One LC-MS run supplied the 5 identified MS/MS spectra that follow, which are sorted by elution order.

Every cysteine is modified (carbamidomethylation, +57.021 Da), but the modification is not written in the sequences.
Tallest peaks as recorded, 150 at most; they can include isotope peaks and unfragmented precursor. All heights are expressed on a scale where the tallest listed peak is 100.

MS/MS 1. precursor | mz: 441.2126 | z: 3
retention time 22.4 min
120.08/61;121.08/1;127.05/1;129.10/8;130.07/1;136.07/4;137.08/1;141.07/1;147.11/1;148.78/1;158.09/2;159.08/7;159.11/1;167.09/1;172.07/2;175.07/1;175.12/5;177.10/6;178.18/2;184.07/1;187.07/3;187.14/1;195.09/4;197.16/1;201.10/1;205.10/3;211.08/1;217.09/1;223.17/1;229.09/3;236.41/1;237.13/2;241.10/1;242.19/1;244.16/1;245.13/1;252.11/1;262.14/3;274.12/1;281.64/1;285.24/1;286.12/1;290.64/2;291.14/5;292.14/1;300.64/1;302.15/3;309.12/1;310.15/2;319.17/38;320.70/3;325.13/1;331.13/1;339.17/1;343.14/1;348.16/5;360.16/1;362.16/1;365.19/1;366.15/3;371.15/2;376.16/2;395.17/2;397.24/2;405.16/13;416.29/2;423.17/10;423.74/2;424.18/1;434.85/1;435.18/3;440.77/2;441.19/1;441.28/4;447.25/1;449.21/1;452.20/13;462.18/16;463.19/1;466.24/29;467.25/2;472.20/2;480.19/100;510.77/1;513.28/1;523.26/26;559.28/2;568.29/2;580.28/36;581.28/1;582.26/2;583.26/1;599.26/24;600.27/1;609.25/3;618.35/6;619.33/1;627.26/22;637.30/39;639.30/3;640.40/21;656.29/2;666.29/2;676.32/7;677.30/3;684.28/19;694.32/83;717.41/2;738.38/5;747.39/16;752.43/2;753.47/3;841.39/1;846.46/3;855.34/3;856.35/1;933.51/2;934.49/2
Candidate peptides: {"DADSSVESDLKR": "90%"}
Formula: C52H88N16O24; Calculated mass: 1320.6157 Da; Measured neutral mass: 1320.616 Da
What each peak is: {"158.09": "y1-NH3", "159.08": "a2", "175.12": "y1", "187.07": "b2", "365.19": "y6-H2O(2+)", "416.29": "y3", "423.74": "y7(2+)", "510.77": "y9(2+)", "559.28": "y10-H2O(2+)", "568.29": "y10(2+)", "618.35": "y5", "747.39": "y6", "846.46": "y7", "933.51": "y8"}

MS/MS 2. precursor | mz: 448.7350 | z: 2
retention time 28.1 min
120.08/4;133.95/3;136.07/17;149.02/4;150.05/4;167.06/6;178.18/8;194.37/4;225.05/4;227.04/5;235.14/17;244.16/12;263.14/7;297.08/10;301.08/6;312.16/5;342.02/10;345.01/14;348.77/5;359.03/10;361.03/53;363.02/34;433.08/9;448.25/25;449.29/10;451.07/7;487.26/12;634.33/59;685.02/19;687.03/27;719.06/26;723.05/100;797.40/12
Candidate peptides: {"VYFSAGPR": "90%"}
Formula: C42H61N11O11; Calculated mass: 895.4552 Da; Measured neutral mass: 895.455 Da
What each peak is: {"120.08": "immonium F", "136.07": "immonium Y", "235.14": "a2", "263.14": "b2", "312.16": "y3-NH3", "487.26": "y5", "634.33": "y6", "797.40": "y7"}

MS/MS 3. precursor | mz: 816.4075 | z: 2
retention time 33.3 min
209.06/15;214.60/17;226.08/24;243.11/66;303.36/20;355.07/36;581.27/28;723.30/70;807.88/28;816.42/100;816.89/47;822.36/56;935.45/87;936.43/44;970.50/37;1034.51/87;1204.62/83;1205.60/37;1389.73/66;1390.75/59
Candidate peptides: {"NQGQGLVIVAM(ox)QDDK": "90%"}
Formula: C67H114N20O25S; Calculated mass: 1630.7985 Da; Measured neutral mass: 1630.800 Da
What each peak is: {"226.08": "b2-NH3", "243.11": "b2", "581.27": "b6-NH3", "723.30": "y6", "807.88": "p-NH3(2+)", "822.36": "y7", "935.45": "y8", "1034.51": "y9", "1204.62": "y11"}

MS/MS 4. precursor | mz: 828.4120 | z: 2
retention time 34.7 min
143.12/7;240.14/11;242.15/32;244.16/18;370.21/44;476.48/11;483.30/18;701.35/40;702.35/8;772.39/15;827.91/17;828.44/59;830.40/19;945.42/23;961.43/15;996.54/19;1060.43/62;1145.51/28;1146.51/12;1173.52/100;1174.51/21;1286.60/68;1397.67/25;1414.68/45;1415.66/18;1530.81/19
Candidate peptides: {"IQQILDDADEAEAPK": "99%"}
Formula: C70H114N18O28; Calculated mass: 1654.8050 Da; Measured neutral mass: 1654.809 Da
What each peak is: {"242.15": "b2", "244.16": "y2", "370.21": "b3", "483.30": "b4", "830.40": "y8", "945.42": "y9", "1060.43": "y10", "1173.52": "y11", "1286.60": "y12", "1397.67": "y13-NH3", "1414.68": "y13"}

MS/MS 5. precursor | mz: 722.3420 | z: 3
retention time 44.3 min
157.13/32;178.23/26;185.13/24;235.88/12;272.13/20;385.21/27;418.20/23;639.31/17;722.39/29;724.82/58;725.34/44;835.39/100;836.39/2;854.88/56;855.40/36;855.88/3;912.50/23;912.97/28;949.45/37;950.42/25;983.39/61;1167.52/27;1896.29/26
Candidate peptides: {"ALAEAIQEATAM(ox)NPDM(ox)TVEK": "90%"}
Formula: C89H149N23O35S2; Calculated mass: 2164.0028 Da; Measured neutral mass: 2164.004 Da
What each peak is: {"157.13": "a2", "185.13": "b2", "272.13": "internal AEA", "385.21": "b4", "418.20": "y7(2+)", "835.39": "y7", "836.39": "y7+i", "855.40": "y15(2+)", "949.45": "y8", "1167.52": "y10"}

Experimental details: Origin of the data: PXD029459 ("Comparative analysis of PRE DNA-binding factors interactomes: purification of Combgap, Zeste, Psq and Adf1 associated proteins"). In terms of species, the sample is from Drosophila melanogaster. Experimental condition: strain: S2 cells; material: nuclear extract; extract: immunoprecipitation eluate. Protein cleavage by trypsin. These spectra were measured on Orbitrap Fusion Lumos.